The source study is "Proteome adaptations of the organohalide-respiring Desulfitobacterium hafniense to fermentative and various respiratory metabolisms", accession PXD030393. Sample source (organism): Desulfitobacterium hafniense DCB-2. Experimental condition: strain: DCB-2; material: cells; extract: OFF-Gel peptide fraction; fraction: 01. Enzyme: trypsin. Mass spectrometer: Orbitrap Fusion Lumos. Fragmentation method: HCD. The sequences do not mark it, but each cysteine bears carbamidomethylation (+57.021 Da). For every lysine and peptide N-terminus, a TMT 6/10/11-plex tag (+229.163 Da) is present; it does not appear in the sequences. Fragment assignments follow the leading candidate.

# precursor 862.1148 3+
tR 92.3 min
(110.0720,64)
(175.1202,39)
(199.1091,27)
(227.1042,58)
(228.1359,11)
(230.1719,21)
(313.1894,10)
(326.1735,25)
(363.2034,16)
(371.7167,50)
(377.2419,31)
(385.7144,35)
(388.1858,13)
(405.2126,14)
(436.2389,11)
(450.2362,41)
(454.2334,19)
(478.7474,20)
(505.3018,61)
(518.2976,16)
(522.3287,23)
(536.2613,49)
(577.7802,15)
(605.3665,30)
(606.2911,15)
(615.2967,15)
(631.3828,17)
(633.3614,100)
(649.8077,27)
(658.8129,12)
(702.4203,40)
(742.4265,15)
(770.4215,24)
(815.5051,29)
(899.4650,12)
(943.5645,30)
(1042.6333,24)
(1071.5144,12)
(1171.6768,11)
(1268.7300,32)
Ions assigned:
immonium H	110.0720
y1	175.1202
PE-CO internal	199.1091
PE internal	227.1042
VQ internal	228.1359
cleaved tag	230.1719
QIA internal	313.1894
PEV internal	326.1735
b1	377.2419
b4++	385.7144
y3-NH3	388.1858
y3	405.2126
b5++	450.2362
PEVQ internal	454.2334
b6++	478.7474
b2	505.3018
y4	518.2976
b7++	536.2613
b8-H2O++	577.7802
a3	605.3665
b9-H2O++	606.2911
b9++	615.2967
y5	631.3828
b3	633.3614
b10-H2O++	649.8077
b10++	658.8129
y6	702.4203
a4	742.4265
b4	770.4215
y7	815.5051
b5	899.4650
y8	943.5645
y9	1042.6333
b7	1071.5144
y10	1171.6768
y11	1268.7300
Peptide call: FQQHEGDTGSPEVQIALLTER (0.99)
Modified residues: only the fixed ones; Elemental formula: C109[13C]4H179N30[15N]O38; Calculated monoisotopic mass: 2583.3132 Da; Precursor mass error: +3.6 ppm